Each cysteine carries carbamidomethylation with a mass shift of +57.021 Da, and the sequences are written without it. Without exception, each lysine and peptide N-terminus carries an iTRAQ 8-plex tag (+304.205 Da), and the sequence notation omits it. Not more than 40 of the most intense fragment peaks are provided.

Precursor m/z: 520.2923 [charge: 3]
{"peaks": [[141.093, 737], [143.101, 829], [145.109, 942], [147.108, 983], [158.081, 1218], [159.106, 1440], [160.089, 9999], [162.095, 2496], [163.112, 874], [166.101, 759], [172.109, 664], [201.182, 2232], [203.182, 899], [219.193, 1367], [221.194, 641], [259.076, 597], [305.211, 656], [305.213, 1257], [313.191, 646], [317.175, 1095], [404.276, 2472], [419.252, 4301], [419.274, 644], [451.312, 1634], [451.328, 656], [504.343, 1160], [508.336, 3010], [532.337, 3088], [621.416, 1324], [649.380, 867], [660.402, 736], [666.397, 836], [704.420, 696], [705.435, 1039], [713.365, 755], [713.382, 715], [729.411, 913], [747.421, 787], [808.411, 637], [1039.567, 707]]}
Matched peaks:
y1: 451.312
y2: 508.336
b1: 419.252
b2: 532.337
b3: 660.402
a2: 504.343
tag ion: 305.211
Likeliest peptide: NLQFEDGK
Conf.: tentative
Could also be: NLQSVDM(ox)K (doubtful); VQM(ox)EELGK isolated at M+1 (doubtful)
More than one peptide fits the precursor and some of the fragments.

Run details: The sample comes from Mus musculus. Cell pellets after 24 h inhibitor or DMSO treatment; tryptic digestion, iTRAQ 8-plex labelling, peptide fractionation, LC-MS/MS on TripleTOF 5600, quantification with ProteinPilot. Experimental condition: material: cultured fibroblast cells; time: 24 h treatment; medium: DMEM with 10% fetal bovine serum; mixed in run: normal NIH-3T3 and Ras-transformed NIH-3T3 cells treated with vehicle (DMSO), geldanamycin, PU-H71 or pochoxime A. For digestion, trypsin was used. Instrument for these spectra: TripleTOF 5600.